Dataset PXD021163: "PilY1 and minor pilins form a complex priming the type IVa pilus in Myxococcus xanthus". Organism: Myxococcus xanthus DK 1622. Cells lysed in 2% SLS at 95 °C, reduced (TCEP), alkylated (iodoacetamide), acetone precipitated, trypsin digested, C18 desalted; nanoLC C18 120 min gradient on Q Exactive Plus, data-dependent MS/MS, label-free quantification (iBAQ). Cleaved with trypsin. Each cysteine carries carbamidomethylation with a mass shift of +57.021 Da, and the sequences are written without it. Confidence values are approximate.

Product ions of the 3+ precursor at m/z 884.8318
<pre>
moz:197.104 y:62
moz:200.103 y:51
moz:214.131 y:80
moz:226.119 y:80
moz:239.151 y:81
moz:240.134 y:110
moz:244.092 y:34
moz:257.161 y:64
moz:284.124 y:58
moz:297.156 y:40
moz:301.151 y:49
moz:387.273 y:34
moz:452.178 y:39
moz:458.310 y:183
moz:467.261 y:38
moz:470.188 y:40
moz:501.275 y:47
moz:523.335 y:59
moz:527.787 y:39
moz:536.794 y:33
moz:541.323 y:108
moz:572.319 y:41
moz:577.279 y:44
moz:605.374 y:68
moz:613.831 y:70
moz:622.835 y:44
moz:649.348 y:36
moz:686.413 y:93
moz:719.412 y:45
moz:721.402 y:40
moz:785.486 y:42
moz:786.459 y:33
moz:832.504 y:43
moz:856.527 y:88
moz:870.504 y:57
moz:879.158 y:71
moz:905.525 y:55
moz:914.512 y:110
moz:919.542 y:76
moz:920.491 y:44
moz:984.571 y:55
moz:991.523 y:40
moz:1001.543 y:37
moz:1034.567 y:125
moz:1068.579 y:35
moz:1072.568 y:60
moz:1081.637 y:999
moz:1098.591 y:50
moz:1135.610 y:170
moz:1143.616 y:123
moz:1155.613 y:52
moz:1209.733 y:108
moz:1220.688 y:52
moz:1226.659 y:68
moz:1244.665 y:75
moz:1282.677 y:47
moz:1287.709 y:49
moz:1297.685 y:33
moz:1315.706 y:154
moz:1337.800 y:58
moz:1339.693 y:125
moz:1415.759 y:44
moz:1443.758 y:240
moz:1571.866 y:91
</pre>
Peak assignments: {"387.273": "y3 +LVR", "458.310": "y4 +A", "686.413": "y6 +ID", "785.486": "y7 +V", "856.527": "y8 +A", "1081.637": "y10 +PQ", "541.323": "y10^2", "1209.733": "y11 +K", "605.374": "y11^2", "1337.800": "y12 +Q", "214.131": "b2 +GR", "523.335": "b5 +PLV", "914.512": "b8 +YLD", "1001.543": "b9 +S", "501.275": "b9^2", "1072.568": "b10 +A", "536.794": "b10^2", "1143.616": "b11 +A", "572.319": "b11^2", "1244.665": "b12 +T", "622.835": "b12^2", "1315.706": "b13 +A", "1443.758": "b14 +Q", "1571.866": "b15 +K", "257.161": "y2-NH3", "197.104": "b2-NH3", "527.787": "b10-H2O^2", "1226.659": "b12-H2O", "613.831": "b12-H2O^2", "1297.685": "b13-H2O", "649.348": "b13-H2O^2", "1287.709": "a13", "1415.759": "a14", "879.158": "parent-NH3^3", "200.103": "internal AQ", "226.119": "internal PQ", "297.156": "internal PQA", "301.151": "internal TAQ"}
Best hit: GRPLVYLDSAATAQKPQAVIDALVR
Assignment confidence: 0.99
Monoisotopic mass: 2651.4759 Da
Error: -0.9 ppm
Intensity explained: 70%
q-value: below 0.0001
Source protein: Cysteine desulfurase (sufS, Q1DD57)
Position in protein: 22-46
Species: Myxococcus xanthus
Precursor neutral mass: 2651.474 Da